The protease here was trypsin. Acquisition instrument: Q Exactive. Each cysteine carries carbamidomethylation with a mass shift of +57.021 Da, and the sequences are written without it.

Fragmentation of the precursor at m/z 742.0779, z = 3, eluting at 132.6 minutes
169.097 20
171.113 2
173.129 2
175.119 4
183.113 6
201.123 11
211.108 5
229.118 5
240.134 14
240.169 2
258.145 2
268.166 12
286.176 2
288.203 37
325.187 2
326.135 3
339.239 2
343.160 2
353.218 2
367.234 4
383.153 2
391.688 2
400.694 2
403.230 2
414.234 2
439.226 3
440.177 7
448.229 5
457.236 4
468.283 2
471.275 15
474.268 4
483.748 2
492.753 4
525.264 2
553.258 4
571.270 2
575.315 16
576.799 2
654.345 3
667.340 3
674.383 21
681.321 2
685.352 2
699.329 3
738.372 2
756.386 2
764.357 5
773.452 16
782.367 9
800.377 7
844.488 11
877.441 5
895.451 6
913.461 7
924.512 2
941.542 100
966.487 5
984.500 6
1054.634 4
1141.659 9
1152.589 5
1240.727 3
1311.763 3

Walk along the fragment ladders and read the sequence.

Charge 3+ and m/z 742.0779 put the neutral mass of the precursor at 2223.212 Da.

y series, C-terminal residue first, counted from water plus a proton (19.018):
y1 175.119: +156.101 = R
y2 288.203: +113.084 = L/I
y3 403.230: +115.027 = D
y4 474.268: +71.038 = A
y5 575.315: +101.047 = T
y6 674.383: +99.068 = V
y7 773.452: +99.069 = V
y8 844.488: +71.036 = A
y9 941.542: +97.054 = P
y10 1054.634: +113.092 = L/I
y11 1141.659: +87.025 = S
y12 1240.727: +99.068 = V
y13 1311.763: +71.036 = A
Last y -> MH+ (whole peptide): 912.46 = a stretch of undetermined residues

b series, N-terminal end first, starting from the mass of a proton (1.007):
b2 229.118: +228.111 = a gap (could be D + L/I, or E + V, or M + P, in either order)
b 571.270: +342.152 = a stretch of undetermined residues
b 699.329: +128.059 = Q
b 800.377: +101.048 = T
b 913.461: +113.084 = L/I
b 984.500: +71.039 = A

That gives [228.111 Da][342.152 Da]QTLAVSLPAVVTADLR; these steps do not settle the rest. Each L may be isoleucine.

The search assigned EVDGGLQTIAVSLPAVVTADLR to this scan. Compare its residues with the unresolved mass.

Gap 228.111 -> EV (228.111)
Gap 342.152 -> DGGL (342.154)
The peptide's calculated mass is 2223.211 Da.

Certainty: very high, 99%
Assignments:
mz,ion
169.10,internal PA
171.11,internal GL
175.12,y1
201.12,a2
211.11,b2-H2O
229.12,b2
240.13,internal AVS-H2O
258.15,internal AVS
268.17,internal PAV
286.18,internal TIA
288.20,y2
326.14,b3-H2O
343.16,internal DGGL
367.23,internal PAVV
383.15,b4-H2O
403.23,y3
414.23,y8-NH3 2+
440.18,b5-H2O
457.24,y4-NH3
468.28,internal PAVVT
471.28,y9 2+
474.27,y4
553.26,b6-H2O
571.27,b6
575.32,y5
674.38,y6
681.32,b7-H2O
699.33,b7
773.45,y7
782.37,b8-H2O
800.38,b8
844.49,y8
895.45,b9-H2O
913.46,b9
924.51,y9-NH3
941.54,y9
966.49,b10-H2O
984.50,b10
1054.63,y10
1141.66,y11
1152.59,b12-H2O
1240.73,y12
1311.76,y13